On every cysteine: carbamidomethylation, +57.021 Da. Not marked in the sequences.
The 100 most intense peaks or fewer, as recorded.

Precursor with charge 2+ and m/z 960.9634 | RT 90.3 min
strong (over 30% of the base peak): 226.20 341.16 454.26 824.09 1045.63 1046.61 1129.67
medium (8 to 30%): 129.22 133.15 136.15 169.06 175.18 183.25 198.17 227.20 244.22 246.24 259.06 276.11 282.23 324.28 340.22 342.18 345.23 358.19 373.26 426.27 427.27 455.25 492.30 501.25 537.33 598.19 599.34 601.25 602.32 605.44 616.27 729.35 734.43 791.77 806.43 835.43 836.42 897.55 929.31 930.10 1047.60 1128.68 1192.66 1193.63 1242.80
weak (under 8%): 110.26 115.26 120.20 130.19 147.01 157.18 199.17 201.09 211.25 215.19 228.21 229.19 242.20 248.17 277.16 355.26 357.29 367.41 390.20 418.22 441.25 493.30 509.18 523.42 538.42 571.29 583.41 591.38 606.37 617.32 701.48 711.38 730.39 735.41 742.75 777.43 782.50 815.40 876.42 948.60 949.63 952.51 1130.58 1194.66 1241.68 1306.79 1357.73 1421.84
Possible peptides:
#1 DCPQDIM(ox)PLTELFVAR | 99%
Monoisotopic mass: 1919.9121 Da | Explained intensity: 27% | Backbone bonds with an ion: 14 of 15 | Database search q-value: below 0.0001 | Neutral mass: 1919.912 Da
Assignments: 120.20 immonium F, 157.18 y1-H2O, 175.18 y1, 229.19 y2-NH3, 246.24 y2, 248.17 a2, 259.06 b2-NH3, 276.11 b2, 345.23 y3, 355.26 b3-H2O, 373.26 b3, 492.30 y4, 493.30 y4 iso1, 501.25 b4, 523.42 y9 2+, 598.19 b5-H2O, 599.34 b5-NH3, 605.44 y5, 616.27 b5, 617.32 b5 iso1, 711.38 b6-H2O, 729.35 b6, 734.43 y6, 835.43 y7, 836.42 y7 iso1, 876.42 b7, 948.60 y8, 1045.63 y9, 1192.66 y10

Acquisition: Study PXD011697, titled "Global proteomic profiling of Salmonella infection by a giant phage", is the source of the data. Recorded for this sample: organism: Salmonella enterica serovar Typhimurium; material: cells; medium: M9CA medium with glucose. Proteins were proteolysed with trypsin. Mass spectrometer used: Orbitrap Fusion Lumos. Fragment m/z values are accurate only to about 0.5.